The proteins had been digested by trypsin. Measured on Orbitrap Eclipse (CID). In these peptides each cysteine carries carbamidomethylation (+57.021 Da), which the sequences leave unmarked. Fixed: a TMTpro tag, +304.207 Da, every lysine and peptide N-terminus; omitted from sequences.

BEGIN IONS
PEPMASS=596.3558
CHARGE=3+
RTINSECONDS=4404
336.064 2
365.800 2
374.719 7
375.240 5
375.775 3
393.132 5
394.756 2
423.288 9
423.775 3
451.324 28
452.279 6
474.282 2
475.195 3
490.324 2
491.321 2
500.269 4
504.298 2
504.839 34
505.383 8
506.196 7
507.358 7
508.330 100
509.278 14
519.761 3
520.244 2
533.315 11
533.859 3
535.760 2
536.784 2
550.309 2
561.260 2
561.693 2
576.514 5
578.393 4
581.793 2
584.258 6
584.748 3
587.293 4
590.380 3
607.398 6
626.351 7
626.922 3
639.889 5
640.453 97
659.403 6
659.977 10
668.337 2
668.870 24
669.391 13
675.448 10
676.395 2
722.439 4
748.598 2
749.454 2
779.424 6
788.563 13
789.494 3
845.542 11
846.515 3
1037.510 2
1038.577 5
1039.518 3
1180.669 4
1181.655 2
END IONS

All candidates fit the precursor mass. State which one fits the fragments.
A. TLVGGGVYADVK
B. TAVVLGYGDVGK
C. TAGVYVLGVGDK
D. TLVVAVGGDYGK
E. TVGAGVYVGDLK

B. Matched b and y ions by option: 3 for A, 8 for B, 2 for C, 3 for D and 2 for E.

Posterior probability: 99%
Annotation:
* 508.330 = y2
* 451.324 = y1
* 845.542 = b6
* 675.448 = b4
* 607.398 = y3
* 500.269 = y7^2
* 1180.669 = b9
* 722.439 = y4
* 590.380 = y3-17
* 491.321 = y2-17
* 490.324 = y2-18
* 1181.655 = b9 iso1